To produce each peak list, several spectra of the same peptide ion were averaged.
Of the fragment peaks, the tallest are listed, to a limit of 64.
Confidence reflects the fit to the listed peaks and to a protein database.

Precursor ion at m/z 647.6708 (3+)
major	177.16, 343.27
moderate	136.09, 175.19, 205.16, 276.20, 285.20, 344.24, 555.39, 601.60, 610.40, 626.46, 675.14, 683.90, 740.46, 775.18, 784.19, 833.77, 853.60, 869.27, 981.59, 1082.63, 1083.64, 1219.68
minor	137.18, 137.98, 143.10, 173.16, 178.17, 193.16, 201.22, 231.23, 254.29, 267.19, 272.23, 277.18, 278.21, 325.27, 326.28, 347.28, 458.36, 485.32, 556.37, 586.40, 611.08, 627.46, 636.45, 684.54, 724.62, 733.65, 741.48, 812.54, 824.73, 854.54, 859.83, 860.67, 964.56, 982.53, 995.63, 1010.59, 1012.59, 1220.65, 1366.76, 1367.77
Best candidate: GFAVTVFHTQLNAPDPAR, very high, 99%
PTMs: none | Chemical formula: C88H133N25O25 | Share of listed intensity explained: 75% | Bond coverage: 13 of 17
Fragment annotation: {"y3+": 343.27, "a2+": 177.16, "b2+": 205.16, "b3+": 276.20, "y10+": 1082.63, "y5+": 555.39, "y14++": 784.19, "y16++": 869.27, "y7+": 740.46, "y1+": 175.19, "y9+": 981.59, "y10+ 13C": 1083.64, "y11+": 1219.68, "y11++": 610.40, "y14-H2O++": 775.18, "y8+": 853.60, "b11++ or y11-H2O++": 601.60, "y15++": 833.77, "y6+": 626.46, "y12-H2O++": 675.14, "y12++": 683.90, "y12+": 1366.76, "y7+ 13C": 741.48, "y5+ 13C": 556.37, "y9+ 13C": 982.53, "y3-NH3+": 326.28, "y5++": 278.21, "y11+ 13C": 1220.65, "y8+ 13C": 854.54, "a4+": 347.28, "y12+ 13C": 1367.77, "y13-H2O++": 724.62, "y3-H2O+": 325.27, "y9-NH3+": 964.56}

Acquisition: In terms of species, the sample is from Zea mays. Peptides were fragmented with HCD. MS2 resolution: low (0.5 m/z tolerance).